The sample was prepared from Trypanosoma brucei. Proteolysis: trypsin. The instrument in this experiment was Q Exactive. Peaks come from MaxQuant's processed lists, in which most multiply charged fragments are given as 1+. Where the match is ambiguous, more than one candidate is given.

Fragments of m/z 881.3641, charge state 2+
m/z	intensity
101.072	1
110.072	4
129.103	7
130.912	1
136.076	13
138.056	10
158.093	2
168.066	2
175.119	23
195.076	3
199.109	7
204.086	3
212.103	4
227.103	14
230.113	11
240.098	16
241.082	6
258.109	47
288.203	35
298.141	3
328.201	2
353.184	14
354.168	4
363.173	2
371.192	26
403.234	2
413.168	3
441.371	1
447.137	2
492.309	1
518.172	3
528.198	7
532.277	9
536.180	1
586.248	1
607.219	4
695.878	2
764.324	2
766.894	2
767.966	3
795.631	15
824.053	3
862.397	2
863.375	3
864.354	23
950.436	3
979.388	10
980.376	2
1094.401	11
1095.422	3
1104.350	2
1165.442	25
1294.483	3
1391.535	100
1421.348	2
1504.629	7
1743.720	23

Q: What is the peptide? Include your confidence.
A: QELPEADDGC(cam)DEDLR
P(correct): 99%

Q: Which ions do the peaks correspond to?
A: y1 at 175.119 | y2 at 288.203 | y3 at 403.234 | y4 at 532.277 | y7 at 864.354 | y8 at 979.388 | y9 at 1094.401 | y10 at 1165.442 | y11 at 1294.483 | y12 at 1391.535 | y13 at 1504.629 | b2 at 258.109 | b3 at 371.192 | y1-NH3 at 158.093 | b2-H2O at 240.098 | b2-NH3 at 241.082 | b3-H2O at 353.184 | b3-NH3 at 354.168 | a1 at 101.072 | a2 at 230.113 | internal PE-CO at 199.109 | internal PE at 227.103 | internal PEA at 298.141 | internal PEAD at 413.168 | internal PEADD at 528.198

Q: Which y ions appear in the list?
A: y1, y2, y3, y4, y7, y8, y9, y10, y11, y12 and y13.